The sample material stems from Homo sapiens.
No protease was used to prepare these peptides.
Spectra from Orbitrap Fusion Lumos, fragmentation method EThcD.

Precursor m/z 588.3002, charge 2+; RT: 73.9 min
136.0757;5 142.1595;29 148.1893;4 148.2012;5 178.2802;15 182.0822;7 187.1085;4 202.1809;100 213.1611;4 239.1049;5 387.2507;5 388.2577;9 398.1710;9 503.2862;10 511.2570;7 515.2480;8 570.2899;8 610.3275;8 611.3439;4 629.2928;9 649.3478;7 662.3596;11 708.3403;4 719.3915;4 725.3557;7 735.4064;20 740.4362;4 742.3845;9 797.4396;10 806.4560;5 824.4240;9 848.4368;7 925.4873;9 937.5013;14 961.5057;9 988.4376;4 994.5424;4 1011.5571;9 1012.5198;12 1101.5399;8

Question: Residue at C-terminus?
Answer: Tyrosine, Y.

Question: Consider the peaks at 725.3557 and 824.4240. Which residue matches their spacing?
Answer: Subtraction gives 99.0683, which matches the residue mass of valine (V) (99.0684).

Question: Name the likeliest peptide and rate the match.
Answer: DVPEGNIVIGY, 99%

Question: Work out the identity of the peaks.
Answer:
- 182.0822: y1+
- 239.1049: y2+
- 735.4064: y7+
- 961.5057: y9+
- 662.3596: z6+
- 719.3915: z7+
- 848.4368: z8+
- 725.3557: b7+
- 824.4240: b8+
- 937.5013: b9+
- 994.5424: b10+
- 515.2480: c5+
- 629.2928: c6+
- 742.3845: c7+
- 1011.5571: c10+
- 187.1085: a2+
- 398.1710: internal PEGN
- 511.2570: internal PEGNI
- 610.3275: internal PEGNIV
- 136.0757: Imm-Y

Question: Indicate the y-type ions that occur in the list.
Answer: y1, y2, y7 and y9.

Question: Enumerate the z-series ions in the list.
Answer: z6, z7 and z8.